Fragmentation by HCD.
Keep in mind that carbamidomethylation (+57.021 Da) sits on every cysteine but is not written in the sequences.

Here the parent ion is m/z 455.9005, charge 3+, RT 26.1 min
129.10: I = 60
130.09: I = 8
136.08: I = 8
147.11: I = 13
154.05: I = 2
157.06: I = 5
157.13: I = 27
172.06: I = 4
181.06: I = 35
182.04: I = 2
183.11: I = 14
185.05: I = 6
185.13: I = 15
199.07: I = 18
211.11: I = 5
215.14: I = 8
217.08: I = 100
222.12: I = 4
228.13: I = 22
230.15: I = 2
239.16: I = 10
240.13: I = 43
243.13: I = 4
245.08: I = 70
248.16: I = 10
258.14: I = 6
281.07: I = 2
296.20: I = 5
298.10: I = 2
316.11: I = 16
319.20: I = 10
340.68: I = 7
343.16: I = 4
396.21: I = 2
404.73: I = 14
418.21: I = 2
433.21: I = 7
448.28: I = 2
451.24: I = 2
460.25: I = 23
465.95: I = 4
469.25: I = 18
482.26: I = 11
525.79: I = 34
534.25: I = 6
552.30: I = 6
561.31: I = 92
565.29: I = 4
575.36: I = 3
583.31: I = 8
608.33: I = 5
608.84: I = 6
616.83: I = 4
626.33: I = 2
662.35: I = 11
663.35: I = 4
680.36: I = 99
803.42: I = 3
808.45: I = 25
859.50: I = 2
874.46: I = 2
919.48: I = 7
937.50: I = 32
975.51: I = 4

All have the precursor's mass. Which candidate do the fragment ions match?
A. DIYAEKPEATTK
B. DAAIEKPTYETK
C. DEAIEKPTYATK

Chosen: C (DEAIEKPTYATK). Matches (b and y ions) = 2 for A, 2 for B and 15 for C.

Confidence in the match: 0.99
Fragment matches: 217.08 = a2, 680.36 = y6, 561.31 = y10^2, 245.08 = b2, 129.10 = y1-H2O, 240.13 = int(EK-H2O), 525.79 = y9^2, 937.50 = y8, 157.13 = int(AI-CO), 808.45 = y7, 460.25 = y8-H2O^2, 469.25 = y8^2, 316.11 = b3, 185.13 = int(AI), 404.73 = y7^2, 147.11 = y1, 482.26 = y4, 662.35 = y6-H2O, 248.16 = y2, 319.20 = y3, 583.31 = y5, 215.14 = int(IE-CO), 136.08 = Imm-Y, 130.09 = y1-NH3, 340.68 = y6^2, 433.21 = int(PTYA), 919.48 = y8-H2O, 552.30 = y10-H2O^2, 258.14 = int(EK), 534.25 = int(PTYAT), 243.13 = int(IE), 616.83 = y11-H2O^2, 565.29 = y5-H2O, 230.15 = y2-H2O, 396.21 = y7-NH3^2, 298.10 = b3-H2O